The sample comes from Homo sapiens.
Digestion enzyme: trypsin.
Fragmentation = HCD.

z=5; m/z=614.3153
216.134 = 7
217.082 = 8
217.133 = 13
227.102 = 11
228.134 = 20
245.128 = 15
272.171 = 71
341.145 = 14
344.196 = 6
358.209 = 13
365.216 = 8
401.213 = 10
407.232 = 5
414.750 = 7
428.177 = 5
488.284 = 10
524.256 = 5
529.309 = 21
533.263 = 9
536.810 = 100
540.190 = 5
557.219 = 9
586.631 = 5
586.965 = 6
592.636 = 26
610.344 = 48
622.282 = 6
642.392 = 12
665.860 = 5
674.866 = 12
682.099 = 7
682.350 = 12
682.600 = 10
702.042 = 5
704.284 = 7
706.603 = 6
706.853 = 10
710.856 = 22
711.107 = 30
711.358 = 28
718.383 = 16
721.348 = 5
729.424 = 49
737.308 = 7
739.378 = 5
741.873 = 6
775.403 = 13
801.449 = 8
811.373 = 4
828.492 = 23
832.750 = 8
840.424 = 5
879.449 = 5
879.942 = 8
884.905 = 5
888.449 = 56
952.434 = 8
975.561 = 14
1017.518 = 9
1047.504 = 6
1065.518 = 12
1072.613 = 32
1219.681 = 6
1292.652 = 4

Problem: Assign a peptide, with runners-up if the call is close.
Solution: NLDTKNYDSKIPENSEFPFVSLKEPR (99%)

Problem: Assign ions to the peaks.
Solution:
* 216.134 = internal SK
* 217.082 = internal DT
* 217.133 = internal FP-CO
* 227.102 = internal PE
* 228.134 = b2
* 245.128 = internal FP
* 272.171 = y2
* 341.145 = internal PEN
* 344.196 = internal PFV
* 358.209 = y9³⁺
* 365.216 = y6²⁺
* 401.213 = y3
* 407.232 = y10³⁺
* 414.750 = y7²⁺
* 428.177 = internal PENS
* 488.284 = y8²⁺
* 529.309 = y4
* 536.810 = y9²⁺
* 557.219 = internal PENSE
* 592.636 = y15³⁺
* 610.344 = y10²⁺
* 642.392 = y5
* 665.860 = y11-H2O²⁺
* 674.866 = y11²⁺
* 702.042 = y18³⁺
* 704.284 = internal PENSEF
* 718.383 = y12²⁺
* 729.424 = y6
* 775.403 = y13²⁺
* 828.492 = y7
* 832.750 = y21³⁺
* 879.449 = y15-H2O²⁺
* 879.942 = y15-NH3²⁺
* 888.449 = y15²⁺
* 975.561 = y8
* 1072.613 = y9
* 1219.681 = y10
* 1292.652 = b11

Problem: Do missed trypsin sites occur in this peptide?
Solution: The peptide has 3, after K5, K10 and K23.